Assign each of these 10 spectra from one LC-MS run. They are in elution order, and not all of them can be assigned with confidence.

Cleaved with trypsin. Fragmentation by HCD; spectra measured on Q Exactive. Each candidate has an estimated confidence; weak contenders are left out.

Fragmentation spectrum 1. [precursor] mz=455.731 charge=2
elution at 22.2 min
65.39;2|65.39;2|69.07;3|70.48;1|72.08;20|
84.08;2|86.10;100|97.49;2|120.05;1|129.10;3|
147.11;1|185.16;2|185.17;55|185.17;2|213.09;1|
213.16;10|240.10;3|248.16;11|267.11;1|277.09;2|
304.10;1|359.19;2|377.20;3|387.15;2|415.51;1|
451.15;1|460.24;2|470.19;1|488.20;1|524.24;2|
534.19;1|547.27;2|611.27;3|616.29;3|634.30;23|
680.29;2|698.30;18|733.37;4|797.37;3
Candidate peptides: no confident match

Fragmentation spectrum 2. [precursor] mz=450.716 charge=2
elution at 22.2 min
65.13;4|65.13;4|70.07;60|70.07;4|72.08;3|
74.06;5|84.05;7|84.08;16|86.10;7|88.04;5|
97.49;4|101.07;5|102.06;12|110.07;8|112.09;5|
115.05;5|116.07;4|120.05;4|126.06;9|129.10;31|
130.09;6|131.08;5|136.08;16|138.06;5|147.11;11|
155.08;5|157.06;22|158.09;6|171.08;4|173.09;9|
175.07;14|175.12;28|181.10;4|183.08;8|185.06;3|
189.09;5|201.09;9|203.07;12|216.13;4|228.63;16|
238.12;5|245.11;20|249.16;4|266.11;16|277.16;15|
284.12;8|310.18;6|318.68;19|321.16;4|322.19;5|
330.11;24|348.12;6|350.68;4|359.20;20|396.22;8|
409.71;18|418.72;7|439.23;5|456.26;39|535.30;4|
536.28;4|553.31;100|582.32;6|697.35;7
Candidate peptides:
1. SDDGSKYK via the M+1 peak - 55%
2. DTMPPPSR - 20%
3. another sequence or form - 25%
Annotation for the first candidate: {"Imm-K-NH3": 84.08, "Imm-D": 88.04, "y1-H2O": 129.10, "y1-NH3": 130.09, "Imm-Y": 136.08, "y1": 147.11, "a2": 175.07, "b2-H2O": 185.06, "b2": 203.07, "y2": 310.18, "y5": 582.32, "y6": 697.35}

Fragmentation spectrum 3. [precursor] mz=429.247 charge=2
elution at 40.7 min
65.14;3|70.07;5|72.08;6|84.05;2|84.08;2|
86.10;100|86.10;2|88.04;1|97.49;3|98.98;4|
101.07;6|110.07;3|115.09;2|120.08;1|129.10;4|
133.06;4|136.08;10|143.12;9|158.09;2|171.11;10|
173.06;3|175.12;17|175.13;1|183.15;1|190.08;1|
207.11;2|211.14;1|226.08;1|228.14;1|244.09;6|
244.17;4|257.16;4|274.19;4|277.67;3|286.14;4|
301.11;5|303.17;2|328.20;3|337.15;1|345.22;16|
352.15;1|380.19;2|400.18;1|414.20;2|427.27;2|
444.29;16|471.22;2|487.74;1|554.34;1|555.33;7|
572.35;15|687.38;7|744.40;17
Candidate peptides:
1. LGDQVGIR - 99%
Chemical formula: C36H64N12O12
Bond coverage: 6 of 7
Annotation: {"Imm-V": 72.08, "Imm-Q-NH3": 84.05, "Imm-L/I": 86.10, "Imm-D": 88.04, "Imm-Q": 101.07, "a2": 143.12, "y1-NH3": 158.09, "b2": 171.11, "internal GD": 173.06, "y1": 175.12, "internal QV": 228.14, "internal DQ": 244.09, "b3": 286.14, "internal GDQ": 301.11, "y3-NH3": 328.20, "y3": 345.22, "internal GDQV": 400.18, "b4": 414.20, "y4-NH3": 427.27, "y4": 444.29, "y5-NH3": 555.33, "y5": 572.35, "y6": 687.38, "y7": 744.40}

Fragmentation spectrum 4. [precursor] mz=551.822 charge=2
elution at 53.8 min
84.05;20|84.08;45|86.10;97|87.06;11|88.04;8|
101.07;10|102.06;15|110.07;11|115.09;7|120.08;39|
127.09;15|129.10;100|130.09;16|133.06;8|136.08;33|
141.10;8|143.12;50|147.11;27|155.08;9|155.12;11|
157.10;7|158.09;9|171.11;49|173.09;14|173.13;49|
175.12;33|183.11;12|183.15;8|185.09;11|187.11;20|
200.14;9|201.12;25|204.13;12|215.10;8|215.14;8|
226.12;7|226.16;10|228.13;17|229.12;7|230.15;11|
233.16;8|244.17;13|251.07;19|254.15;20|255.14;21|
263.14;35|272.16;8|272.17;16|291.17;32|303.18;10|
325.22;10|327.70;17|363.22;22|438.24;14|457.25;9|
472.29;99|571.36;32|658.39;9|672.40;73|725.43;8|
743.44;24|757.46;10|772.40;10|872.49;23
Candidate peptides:
1. KTDVTVVSPR via the M+1 peak - 90%
Chemical formula: C47H84N14O16
Bond coverage: 5 of 9
Annotation: {"Imm-K-NH3": 84.08, "Imm-D": 88.04, "y1-NH3": 158.09, "y1": 175.12, "b2": 230.15, "y2-NH3": 255.14, "y2": 272.17, "y6": 658.39, "y7": 757.46, "y8": 872.49}

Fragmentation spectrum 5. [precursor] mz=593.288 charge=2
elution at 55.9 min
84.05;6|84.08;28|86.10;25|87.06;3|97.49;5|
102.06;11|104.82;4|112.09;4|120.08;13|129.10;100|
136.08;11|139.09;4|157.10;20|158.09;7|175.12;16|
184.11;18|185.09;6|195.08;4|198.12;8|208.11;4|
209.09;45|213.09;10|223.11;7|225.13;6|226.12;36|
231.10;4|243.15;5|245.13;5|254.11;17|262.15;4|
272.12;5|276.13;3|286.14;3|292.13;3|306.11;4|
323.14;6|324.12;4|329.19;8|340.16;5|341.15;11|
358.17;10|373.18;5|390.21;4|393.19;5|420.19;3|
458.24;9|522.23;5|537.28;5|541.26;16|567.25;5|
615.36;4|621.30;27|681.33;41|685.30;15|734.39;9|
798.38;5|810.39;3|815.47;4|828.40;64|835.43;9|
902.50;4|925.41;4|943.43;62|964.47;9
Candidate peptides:
1. GVETLYEAM[Oxidation]R via the M+1 peak - 90%
Chemical formula: C50H81N13O18S
Bond coverage: 7 of 9
Annotation: {"Imm-E-H2O": 84.05, "Imm-L/I": 86.10, "Imm-E": 102.06, "Imm-R-NH3": 112.09, "a2": 129.10, "Imm-Y": 136.08, "b2-H2O": 139.09, "b2": 157.10, "y1-NH3": 158.09, "y1": 175.12, "b3": 286.14, "y3-CH4SO": 329.19, "y3": 393.19, "y4-CH4SO": 458.24, "y4": 522.23, "y5-CH4SO": 621.30, "y5": 685.30, "y6-CH4SO": 734.39, "y6": 798.38, "y7-CH4SO": 835.43, "y8-CH4SO": 964.47}

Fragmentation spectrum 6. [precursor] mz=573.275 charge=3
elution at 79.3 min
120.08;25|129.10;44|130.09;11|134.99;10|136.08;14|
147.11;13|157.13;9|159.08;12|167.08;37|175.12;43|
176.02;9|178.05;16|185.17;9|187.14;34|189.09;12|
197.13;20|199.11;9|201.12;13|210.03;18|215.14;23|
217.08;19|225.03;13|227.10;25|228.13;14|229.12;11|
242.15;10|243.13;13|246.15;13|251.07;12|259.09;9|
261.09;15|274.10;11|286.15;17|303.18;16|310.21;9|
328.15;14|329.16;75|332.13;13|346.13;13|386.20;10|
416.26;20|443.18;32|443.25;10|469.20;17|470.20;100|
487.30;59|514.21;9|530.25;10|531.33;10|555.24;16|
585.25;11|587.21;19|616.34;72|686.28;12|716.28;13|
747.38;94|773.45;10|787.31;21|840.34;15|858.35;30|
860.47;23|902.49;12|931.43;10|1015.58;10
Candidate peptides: no confident match

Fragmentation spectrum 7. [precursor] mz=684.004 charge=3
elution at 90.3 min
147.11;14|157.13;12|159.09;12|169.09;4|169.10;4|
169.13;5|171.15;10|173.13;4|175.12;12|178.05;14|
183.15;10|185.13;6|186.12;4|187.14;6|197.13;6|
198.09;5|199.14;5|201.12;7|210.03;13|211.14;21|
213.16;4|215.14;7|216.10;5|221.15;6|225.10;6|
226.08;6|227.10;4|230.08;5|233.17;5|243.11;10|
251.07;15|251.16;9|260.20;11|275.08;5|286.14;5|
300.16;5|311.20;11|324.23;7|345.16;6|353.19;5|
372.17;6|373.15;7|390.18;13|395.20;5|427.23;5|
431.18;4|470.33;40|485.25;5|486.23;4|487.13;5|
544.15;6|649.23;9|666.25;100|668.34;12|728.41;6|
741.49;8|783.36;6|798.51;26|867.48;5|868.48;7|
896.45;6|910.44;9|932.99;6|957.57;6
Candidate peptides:
1. QNFIGGC[Carbamidomethyl]NDGGMGGTLPLLK via the M+1 peak - 90%
Chemical formula: C87H141N25O28S2
Bond coverage: 8 of 19
Annotation: {"y1": 147.11, "y3 2+": 187.14, "internal GGT-H2O": 198.09, "internal GGT": 216.10, "b2-H2O": 225.10, "b2-NH3": 226.08, "internal DGG": 230.08, "b2": 243.11, "y2": 260.20, "internal GGC[Carbamidomethyl]": 275.08, "internal LPL": 324.23, "b3-H2O": 372.17, "b3-NH3": 373.15, "b3": 390.18, "y4": 470.33, "b4-H2O": 485.25, "b4-NH3": 486.23, "y7": 741.49, "y8": 798.51}

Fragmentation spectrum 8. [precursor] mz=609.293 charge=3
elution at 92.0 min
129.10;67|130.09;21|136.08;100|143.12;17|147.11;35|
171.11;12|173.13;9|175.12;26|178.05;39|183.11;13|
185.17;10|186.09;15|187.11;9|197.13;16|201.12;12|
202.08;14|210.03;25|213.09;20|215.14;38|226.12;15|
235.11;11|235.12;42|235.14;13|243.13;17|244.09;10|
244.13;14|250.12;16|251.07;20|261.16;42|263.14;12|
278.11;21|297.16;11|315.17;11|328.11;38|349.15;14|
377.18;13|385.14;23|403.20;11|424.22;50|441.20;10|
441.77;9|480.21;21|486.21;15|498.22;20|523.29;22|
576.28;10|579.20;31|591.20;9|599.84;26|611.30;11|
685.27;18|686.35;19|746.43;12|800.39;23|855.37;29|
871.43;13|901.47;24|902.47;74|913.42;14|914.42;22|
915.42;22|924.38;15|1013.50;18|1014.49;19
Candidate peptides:
1. LGPDDIEDVANYVYNK via the M+1 peak - 99%
Chemical formula: C81H121N19O29
Bond coverage: 11 of 15
Annotation: {"y1-H2O": 129.10, "y1-NH3": 130.09, "Imm-Y": 136.08, "a2": 143.12, "y1": 147.11, "b2": 171.11, "y2-NH3": 244.13, "y2": 261.16, "internal PDD": 328.11, "internal ANY": 349.15, "internal NYV": 377.18, "internal GPDD": 385.14, "y3": 424.22, "internal PDDI": 441.20, "b5-H2O": 480.21, "b5": 498.22, "y4": 523.29, "b6": 611.30, "internal PDDIED": 685.27, "y5": 686.35, "y6": 800.39, "b8": 855.37, "y7": 871.43}

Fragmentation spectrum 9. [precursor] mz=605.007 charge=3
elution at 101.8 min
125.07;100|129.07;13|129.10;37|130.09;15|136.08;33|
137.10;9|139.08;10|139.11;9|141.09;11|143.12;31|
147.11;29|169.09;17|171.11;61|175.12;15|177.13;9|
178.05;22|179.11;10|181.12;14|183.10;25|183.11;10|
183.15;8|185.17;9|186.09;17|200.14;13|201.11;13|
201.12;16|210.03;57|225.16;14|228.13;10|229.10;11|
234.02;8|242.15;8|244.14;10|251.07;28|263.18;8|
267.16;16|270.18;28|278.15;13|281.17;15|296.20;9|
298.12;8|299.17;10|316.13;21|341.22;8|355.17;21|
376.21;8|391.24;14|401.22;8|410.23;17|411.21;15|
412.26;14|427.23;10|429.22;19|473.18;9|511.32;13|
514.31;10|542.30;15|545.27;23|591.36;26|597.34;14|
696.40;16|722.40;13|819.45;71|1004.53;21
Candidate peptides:
1. GAALNAVIIAEEPREEK via the M+3 peak - 35%
2. another sequence or form - 65%
Annotation: {"b2": 129.07, "y1-H2O": 129.10, "y1-NH3": 130.09, "y1": 147.11, "b5": 427.23, "b7": 597.34}

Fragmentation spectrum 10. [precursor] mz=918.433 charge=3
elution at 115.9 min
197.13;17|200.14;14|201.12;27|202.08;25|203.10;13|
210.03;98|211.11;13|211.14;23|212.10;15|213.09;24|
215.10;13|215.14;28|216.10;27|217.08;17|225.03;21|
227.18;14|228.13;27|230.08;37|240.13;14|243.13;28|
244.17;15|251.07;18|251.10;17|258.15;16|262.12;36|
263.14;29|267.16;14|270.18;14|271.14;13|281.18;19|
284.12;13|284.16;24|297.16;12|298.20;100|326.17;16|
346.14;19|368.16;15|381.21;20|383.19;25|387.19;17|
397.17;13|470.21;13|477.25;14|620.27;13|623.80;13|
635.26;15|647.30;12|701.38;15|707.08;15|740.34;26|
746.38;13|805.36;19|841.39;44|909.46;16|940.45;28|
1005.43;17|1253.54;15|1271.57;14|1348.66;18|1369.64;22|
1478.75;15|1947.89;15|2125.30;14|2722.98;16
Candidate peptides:
1. TTVMDVYNSMAGIVDSQVTNNMFSK via the M+1 peak - 85%
2. another sequence or form - 15%
Chemical formula: C116H186N30O41S3
Bond coverage: 6 of 24
Annotation: {"b2": 203.10, "b3-H2O": 284.16, "y3": 381.21, "y6": 740.34, "y7": 841.39, "y8": 940.45, "y11-NH3": 1253.54, "y12": 1369.64}